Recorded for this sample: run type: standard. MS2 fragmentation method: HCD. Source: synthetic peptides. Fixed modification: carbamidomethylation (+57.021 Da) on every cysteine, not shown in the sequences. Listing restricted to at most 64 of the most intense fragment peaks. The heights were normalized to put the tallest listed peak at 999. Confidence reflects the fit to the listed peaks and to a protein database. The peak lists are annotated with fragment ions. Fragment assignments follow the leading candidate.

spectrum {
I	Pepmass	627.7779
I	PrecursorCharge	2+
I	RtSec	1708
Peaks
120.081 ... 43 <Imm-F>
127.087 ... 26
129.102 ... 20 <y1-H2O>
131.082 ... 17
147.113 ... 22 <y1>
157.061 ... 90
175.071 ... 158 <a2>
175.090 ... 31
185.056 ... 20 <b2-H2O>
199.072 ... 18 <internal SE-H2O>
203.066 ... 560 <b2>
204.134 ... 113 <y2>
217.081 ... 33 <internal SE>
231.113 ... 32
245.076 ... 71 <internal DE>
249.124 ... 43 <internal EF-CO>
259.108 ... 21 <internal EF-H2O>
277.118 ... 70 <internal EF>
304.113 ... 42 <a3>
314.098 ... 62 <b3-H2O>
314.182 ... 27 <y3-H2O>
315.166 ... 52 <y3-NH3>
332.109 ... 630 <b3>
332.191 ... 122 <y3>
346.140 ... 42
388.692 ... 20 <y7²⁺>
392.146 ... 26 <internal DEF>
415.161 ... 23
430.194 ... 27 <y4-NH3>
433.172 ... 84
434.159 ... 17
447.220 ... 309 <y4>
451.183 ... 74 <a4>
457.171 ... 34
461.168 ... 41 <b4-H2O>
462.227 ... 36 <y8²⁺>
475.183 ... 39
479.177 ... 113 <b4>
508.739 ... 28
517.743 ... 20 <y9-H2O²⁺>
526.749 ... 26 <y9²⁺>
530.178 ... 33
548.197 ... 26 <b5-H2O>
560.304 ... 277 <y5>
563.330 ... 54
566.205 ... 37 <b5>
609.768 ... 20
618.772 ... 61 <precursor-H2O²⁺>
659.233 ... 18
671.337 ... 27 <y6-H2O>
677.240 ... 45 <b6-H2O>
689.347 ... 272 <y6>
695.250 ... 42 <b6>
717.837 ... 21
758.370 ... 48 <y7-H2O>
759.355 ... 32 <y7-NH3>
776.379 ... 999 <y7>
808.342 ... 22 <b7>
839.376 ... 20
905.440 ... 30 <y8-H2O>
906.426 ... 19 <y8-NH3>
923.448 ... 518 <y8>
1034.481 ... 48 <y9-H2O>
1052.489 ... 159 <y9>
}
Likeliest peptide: SDEFSEIDQGK
Conf.: secure, 99%
Alternative assignments: -
Mods: none; Theoretical neutral mass: 1253.5412 Da; Share of listed intensity explained: 90%; Bond coverage: 9 of 10